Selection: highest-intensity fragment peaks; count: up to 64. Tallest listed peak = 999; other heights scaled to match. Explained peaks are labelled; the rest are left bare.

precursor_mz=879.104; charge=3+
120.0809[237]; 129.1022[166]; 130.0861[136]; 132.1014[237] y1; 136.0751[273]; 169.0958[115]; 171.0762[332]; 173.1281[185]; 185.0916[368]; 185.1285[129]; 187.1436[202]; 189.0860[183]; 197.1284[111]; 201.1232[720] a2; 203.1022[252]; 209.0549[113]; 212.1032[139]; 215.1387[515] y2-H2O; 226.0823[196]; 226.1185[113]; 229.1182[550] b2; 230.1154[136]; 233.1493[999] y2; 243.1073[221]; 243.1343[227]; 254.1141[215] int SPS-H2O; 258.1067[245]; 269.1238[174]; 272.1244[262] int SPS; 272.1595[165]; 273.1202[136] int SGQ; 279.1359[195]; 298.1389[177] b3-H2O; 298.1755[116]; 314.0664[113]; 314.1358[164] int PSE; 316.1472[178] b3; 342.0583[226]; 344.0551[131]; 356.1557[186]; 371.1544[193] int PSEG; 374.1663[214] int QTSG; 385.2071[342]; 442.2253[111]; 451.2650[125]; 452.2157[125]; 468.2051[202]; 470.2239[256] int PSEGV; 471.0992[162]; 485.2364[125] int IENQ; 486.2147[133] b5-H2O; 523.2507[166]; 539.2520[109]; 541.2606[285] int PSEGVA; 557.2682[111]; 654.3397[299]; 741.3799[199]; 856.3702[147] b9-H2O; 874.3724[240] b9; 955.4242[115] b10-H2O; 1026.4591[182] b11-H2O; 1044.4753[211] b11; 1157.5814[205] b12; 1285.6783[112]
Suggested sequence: VESTSPSEGVAIIENQTSGQTVSTTL [strong, 90%]
Monoisotopic mass: 2634.2872 Da | Explained intensity: 46% | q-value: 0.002 | Protein: Aspergillopepsin, putaitve (AFUA_7G01200, Q4WAG2) | Precursor neutral mass: 2634.290 Da | Peptide ends: one end was not made by the enzyme | Residues whose order the peaks leave open: V1-E2, T4-G9, V10-A11, I13-T24

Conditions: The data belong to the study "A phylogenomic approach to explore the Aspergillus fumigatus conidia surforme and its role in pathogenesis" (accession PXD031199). Sample conditions: material: conidial surface peptides (trypsin shaving); medium: potato dextrose agar. Peptides were produced with trypsin as the protease. The instrument used was Q Exactive HF.